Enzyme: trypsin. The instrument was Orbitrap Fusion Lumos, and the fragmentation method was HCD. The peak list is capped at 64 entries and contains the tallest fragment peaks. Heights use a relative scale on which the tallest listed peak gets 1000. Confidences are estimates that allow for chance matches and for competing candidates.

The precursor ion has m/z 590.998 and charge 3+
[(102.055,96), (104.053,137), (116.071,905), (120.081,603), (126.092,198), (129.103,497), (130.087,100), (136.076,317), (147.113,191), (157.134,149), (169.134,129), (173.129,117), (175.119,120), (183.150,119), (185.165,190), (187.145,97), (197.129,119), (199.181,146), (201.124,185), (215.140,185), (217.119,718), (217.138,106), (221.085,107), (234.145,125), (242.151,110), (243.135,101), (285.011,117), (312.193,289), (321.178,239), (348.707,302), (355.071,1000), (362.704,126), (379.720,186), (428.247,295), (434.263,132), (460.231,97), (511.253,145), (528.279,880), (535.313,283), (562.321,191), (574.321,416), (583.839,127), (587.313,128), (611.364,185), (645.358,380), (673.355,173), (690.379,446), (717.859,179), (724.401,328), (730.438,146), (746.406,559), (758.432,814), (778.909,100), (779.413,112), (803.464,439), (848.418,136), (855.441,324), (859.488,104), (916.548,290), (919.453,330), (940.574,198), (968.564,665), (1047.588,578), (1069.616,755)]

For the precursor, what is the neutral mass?
1769.972 Da [(m/z − 1.00728) × 3].

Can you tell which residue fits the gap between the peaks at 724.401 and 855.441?
The residue matching the gap of 131.040 is methionine (M), residue mass 131.040.

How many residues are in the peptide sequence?
It has 16 residues.

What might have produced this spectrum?
1. KVGENPVMLLQQISSK (99%)

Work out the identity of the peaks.
147.113 [y1] | 234.145 [y2] | 321.178 [y3] | 434.263 [y4] | 562.321 [y5] | 690.379 [y6] | 803.464 [y7] | 916.548 [y8] | 1047.588 [y9] | 528.279 [b5] | 724.401 [b7] | 362.704 [b7^2+] | 855.441 [b8] | 129.103 [y1-18] | 130.087 [y1-17] | 217.119 [y2-17] | 673.355 [y6-17] | 511.253 [b5-17] | 102.055 [imm. E] | 104.053 [imm. M]